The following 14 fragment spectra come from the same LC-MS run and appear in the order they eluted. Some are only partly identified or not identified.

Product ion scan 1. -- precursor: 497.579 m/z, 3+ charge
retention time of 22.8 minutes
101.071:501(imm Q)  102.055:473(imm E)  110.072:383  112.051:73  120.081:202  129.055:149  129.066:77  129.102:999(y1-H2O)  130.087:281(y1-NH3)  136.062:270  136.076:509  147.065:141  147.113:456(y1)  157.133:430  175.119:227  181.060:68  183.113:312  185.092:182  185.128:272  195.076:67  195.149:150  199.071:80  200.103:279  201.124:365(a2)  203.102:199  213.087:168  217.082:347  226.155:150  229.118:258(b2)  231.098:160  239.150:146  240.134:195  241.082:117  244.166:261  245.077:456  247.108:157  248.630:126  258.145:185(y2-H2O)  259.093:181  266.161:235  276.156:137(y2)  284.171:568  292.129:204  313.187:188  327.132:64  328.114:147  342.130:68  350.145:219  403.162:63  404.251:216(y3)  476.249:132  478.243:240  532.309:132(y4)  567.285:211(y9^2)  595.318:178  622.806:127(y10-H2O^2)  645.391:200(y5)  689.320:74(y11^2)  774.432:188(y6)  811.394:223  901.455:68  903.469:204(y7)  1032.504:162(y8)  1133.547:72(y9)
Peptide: LDETEEELQKEK, probability 0.99

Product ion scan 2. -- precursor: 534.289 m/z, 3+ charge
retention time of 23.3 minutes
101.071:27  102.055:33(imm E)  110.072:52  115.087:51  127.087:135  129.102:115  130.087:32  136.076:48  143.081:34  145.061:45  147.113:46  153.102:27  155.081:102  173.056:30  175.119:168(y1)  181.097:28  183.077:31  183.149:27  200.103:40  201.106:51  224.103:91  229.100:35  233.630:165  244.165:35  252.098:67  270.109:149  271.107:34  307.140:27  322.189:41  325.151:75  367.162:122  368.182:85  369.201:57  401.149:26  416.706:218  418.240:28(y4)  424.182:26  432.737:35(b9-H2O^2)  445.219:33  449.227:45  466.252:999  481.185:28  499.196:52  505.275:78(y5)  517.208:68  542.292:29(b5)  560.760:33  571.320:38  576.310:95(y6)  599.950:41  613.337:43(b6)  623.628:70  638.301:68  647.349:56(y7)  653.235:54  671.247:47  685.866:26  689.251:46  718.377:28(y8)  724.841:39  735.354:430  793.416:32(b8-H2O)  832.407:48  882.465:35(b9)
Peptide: KAENVAPTAAAASSVGR as its M+1 isotope, probability 0.90

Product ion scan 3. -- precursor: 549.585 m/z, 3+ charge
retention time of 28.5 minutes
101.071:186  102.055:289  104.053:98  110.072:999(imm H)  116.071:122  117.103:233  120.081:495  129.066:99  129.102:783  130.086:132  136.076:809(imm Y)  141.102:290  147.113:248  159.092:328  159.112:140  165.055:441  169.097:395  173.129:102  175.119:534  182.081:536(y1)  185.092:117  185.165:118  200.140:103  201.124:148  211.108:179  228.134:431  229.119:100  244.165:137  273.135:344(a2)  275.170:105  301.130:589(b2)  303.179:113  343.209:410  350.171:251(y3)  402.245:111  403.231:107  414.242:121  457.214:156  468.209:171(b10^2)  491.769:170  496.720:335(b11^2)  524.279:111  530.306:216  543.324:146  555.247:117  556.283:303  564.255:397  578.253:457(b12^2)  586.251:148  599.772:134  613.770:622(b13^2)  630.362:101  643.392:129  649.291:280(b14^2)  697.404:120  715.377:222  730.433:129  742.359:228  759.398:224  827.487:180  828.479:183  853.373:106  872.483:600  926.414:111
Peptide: HYSAGPAGHGGYAAPAY, probability 0.90

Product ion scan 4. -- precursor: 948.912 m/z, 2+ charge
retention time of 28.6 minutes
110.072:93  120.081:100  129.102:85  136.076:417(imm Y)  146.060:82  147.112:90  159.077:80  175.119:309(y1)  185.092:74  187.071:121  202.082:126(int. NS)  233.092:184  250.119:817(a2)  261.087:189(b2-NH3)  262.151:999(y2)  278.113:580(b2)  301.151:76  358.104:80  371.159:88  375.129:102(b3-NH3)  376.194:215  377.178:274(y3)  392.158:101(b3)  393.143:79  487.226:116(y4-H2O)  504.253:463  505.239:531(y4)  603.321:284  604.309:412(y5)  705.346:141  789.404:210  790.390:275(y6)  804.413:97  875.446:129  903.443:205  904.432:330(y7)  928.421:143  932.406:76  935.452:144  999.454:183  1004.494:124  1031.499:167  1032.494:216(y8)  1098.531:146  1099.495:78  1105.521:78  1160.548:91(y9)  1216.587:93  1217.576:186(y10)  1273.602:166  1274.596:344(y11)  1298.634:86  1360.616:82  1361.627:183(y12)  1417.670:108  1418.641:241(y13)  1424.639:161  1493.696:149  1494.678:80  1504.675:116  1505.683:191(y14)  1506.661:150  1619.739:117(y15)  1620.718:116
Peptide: NYNSGSGGQQNWVQN(deam)SR, probability 0.40; else NYNSGSGGQQN(deam)WVQNSR, probability 0.35; else NYNSGSGGQ(deam)QNWVQNSR, probability 0.10; else NYNSGSGGQQ(deam)NWVQNSR, probability 0.10

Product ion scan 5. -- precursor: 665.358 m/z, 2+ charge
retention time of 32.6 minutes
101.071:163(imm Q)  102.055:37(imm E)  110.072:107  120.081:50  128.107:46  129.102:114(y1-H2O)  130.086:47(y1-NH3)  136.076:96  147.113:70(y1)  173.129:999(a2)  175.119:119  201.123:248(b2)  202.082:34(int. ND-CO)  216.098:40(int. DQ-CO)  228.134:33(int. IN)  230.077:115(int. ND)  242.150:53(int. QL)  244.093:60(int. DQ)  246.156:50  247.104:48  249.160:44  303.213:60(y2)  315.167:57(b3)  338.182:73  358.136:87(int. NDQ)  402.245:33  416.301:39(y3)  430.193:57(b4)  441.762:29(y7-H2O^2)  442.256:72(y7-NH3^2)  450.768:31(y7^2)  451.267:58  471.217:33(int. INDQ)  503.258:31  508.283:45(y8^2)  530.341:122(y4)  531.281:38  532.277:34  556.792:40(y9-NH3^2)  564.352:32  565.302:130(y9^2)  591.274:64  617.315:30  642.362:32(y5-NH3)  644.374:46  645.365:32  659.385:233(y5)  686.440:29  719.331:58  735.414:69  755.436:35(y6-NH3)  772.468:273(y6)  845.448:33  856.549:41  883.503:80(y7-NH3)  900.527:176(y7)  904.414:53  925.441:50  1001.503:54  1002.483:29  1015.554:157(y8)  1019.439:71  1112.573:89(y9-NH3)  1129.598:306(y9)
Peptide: SINDQLENLRK, probability 0.99

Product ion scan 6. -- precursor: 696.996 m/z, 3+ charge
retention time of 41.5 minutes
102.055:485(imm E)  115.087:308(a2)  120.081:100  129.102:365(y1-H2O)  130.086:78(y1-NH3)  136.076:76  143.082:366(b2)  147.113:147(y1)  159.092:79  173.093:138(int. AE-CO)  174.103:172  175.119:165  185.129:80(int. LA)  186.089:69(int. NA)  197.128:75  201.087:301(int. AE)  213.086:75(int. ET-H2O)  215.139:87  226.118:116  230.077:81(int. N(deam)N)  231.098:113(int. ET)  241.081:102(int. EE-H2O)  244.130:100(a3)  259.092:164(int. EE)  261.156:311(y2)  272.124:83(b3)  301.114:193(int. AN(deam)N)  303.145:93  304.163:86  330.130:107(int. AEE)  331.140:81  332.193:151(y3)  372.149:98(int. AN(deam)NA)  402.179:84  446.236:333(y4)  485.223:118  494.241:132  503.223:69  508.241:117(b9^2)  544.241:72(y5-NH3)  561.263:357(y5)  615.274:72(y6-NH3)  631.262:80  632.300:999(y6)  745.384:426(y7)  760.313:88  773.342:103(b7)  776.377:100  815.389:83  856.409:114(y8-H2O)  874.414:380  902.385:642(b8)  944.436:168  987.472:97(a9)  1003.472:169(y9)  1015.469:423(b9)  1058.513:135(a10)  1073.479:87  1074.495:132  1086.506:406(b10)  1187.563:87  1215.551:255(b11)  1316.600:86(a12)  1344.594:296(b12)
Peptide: AAETERDELAEEIAN(deam)NANK, probability 0.85; else AAETERDELAEEIANN(deam)ANK, probability 0.10

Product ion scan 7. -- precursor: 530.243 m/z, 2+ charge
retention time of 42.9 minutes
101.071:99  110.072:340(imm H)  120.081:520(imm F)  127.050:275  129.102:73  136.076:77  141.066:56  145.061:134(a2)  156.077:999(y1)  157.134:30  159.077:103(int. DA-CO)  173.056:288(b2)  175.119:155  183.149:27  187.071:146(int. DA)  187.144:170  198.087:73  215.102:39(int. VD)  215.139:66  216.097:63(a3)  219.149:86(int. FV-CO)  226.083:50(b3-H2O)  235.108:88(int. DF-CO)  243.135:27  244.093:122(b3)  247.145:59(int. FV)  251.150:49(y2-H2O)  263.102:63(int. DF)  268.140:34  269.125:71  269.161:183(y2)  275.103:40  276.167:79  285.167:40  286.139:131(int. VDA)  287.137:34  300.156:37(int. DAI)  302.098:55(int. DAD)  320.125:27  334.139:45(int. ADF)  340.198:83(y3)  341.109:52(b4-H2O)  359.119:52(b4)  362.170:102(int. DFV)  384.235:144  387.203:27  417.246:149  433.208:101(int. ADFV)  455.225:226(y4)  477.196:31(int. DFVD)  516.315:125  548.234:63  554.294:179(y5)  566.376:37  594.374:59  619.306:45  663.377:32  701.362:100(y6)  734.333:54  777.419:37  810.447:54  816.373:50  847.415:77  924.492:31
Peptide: GDADFVDAIH, probability 0.99

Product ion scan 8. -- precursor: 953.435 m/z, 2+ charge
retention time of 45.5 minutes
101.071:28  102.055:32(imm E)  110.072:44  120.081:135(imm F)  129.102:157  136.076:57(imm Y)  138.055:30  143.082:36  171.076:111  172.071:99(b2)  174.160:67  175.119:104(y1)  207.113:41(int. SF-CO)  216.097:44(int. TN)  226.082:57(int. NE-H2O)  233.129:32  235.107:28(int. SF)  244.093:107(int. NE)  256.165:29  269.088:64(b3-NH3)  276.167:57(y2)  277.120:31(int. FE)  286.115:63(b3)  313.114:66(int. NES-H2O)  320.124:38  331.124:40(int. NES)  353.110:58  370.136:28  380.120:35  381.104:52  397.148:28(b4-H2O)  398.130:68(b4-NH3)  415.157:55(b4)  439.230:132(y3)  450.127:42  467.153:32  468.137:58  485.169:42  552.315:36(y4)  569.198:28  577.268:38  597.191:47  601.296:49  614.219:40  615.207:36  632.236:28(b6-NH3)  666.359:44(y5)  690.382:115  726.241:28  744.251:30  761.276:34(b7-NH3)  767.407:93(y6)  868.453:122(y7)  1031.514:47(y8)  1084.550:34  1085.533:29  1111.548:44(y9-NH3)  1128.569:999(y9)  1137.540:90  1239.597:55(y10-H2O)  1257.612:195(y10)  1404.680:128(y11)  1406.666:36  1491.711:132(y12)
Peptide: GNNESFEPYTTNIYTR, probability 0.99

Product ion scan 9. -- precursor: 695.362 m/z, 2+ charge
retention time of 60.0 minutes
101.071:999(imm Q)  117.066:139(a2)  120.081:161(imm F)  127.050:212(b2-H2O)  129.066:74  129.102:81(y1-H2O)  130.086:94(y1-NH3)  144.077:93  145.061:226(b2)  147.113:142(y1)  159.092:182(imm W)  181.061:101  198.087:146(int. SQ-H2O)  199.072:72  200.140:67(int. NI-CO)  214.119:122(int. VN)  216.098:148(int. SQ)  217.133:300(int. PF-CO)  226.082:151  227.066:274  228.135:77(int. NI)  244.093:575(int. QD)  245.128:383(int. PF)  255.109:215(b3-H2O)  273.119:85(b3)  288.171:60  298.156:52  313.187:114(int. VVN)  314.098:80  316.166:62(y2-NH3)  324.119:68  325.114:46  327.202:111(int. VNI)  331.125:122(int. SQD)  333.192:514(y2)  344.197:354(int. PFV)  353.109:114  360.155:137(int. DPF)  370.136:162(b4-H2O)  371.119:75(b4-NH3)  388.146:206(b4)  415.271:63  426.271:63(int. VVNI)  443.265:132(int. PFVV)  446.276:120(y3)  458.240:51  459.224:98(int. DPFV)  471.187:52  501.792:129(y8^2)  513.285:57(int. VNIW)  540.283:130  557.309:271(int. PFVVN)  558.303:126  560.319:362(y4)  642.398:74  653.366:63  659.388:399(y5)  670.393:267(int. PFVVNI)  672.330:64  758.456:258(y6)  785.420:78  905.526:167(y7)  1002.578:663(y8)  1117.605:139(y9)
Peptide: GSQDPFVVNIWK, probability 0.99

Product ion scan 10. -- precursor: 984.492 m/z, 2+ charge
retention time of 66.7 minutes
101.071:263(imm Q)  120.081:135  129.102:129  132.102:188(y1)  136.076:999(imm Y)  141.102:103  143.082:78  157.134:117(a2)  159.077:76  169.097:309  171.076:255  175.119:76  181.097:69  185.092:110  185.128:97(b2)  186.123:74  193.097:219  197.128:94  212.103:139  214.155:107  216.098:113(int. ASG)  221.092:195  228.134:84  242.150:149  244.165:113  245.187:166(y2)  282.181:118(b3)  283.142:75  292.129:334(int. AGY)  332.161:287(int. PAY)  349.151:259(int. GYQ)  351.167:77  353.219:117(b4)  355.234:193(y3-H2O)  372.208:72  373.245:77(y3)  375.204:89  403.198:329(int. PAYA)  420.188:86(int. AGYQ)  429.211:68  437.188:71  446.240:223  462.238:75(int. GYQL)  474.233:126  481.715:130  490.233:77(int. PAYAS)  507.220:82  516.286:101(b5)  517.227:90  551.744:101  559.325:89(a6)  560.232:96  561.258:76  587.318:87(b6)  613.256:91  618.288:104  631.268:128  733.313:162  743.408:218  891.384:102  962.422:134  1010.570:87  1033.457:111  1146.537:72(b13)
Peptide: ALPAYASGADSAAASAGYQLL, probability 0.90

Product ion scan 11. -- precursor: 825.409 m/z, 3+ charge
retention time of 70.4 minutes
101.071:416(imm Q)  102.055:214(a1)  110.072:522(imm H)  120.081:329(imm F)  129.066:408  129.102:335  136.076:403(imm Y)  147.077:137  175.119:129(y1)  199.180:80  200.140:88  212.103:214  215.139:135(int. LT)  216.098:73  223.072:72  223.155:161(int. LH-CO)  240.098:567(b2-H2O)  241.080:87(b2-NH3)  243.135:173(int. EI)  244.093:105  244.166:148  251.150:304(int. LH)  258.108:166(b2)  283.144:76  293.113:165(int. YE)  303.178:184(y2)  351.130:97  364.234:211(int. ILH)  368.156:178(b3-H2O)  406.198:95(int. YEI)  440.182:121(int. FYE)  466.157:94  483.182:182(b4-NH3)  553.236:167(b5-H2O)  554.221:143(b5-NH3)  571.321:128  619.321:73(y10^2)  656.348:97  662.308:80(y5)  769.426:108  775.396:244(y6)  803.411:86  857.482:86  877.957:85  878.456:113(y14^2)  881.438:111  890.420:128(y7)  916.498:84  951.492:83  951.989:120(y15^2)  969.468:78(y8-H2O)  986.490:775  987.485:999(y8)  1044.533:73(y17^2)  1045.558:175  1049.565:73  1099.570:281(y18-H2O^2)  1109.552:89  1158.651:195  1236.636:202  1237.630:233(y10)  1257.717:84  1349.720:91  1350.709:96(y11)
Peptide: EQQNAFYEILHLPN(deam)LTEEQR as its M+1 isotope, probability 0.90

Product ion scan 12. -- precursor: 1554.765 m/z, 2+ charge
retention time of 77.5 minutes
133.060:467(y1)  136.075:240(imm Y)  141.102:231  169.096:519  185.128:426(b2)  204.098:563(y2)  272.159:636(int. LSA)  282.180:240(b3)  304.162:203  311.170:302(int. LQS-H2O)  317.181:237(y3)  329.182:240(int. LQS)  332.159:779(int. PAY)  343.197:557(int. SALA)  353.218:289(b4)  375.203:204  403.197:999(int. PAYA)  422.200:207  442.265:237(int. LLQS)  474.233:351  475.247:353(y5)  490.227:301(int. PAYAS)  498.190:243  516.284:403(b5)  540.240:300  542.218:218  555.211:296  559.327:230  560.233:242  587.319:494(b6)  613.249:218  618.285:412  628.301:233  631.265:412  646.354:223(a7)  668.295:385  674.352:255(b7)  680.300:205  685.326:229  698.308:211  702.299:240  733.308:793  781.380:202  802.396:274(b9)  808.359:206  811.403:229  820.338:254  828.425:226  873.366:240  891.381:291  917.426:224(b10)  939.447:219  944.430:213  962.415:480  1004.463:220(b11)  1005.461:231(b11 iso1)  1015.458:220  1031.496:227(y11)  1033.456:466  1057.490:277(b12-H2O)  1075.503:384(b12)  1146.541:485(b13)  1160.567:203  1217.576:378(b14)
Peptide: ALPAYASGADSAAASAGYQLLQSGNQGLSALAN, probability 0.99

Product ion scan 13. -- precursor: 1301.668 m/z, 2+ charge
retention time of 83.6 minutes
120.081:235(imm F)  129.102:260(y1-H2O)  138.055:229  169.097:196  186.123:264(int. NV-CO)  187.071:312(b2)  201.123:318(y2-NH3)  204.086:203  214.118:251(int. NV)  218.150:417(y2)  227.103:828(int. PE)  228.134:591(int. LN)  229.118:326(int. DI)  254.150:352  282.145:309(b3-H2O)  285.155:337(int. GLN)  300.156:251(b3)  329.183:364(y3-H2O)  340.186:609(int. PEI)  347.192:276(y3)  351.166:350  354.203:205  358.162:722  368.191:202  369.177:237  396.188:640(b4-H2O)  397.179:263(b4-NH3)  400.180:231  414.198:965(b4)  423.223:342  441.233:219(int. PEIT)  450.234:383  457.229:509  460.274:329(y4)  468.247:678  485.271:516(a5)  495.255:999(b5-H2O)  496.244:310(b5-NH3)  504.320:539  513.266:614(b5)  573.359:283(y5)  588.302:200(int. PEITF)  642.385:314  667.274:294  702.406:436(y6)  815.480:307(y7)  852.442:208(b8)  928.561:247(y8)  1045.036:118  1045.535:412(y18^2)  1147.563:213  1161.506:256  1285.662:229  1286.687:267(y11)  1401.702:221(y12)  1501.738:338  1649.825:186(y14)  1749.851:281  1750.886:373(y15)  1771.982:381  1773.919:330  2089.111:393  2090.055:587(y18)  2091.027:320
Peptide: EGLNVPEITFTDN(deam)QDIIELIEAK, probability 0.80; else EGLNVPEITFTDNQ(deam)DIIELIEAK, probability 0.15

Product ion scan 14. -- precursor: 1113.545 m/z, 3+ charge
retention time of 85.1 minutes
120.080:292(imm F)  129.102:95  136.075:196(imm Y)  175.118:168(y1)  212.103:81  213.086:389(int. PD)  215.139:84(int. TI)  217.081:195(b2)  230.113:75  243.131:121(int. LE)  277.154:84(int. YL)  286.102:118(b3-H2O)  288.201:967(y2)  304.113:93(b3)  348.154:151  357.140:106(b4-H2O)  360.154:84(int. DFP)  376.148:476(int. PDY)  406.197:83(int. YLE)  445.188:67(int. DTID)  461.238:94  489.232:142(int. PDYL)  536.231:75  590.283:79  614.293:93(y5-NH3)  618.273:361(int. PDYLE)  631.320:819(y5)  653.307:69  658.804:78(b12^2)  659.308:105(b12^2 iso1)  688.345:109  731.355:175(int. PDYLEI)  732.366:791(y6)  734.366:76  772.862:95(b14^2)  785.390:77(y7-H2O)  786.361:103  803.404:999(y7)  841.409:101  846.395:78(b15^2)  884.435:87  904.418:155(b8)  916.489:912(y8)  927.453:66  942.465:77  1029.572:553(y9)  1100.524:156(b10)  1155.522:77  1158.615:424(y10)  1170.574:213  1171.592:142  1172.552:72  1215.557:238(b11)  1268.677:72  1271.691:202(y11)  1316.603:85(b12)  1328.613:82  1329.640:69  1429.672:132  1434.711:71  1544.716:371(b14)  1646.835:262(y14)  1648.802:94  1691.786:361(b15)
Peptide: TDSAPFREPVDTIDFPDYLEIIATPMDLR as its M+1 isotope, probability 0.99

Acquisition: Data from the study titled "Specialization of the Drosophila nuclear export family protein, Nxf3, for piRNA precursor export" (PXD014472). The origin of the sample is Drosophila melanogaster. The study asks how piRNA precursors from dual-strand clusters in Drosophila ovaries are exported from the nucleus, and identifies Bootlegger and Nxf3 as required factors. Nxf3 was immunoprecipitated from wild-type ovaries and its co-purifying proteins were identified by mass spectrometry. Conditions of this sample: strain: w1118; material: ovary; genotype: wild type (control); time: 3-5 days old; treatment: Nxf3 immunoprecipitation; extract: anti-Nxf3 immunoprecipitate, on-bead trypsin digest. Protease used: trypsin. Fragmentation by HCD; spectra measured on Q Exactive HF.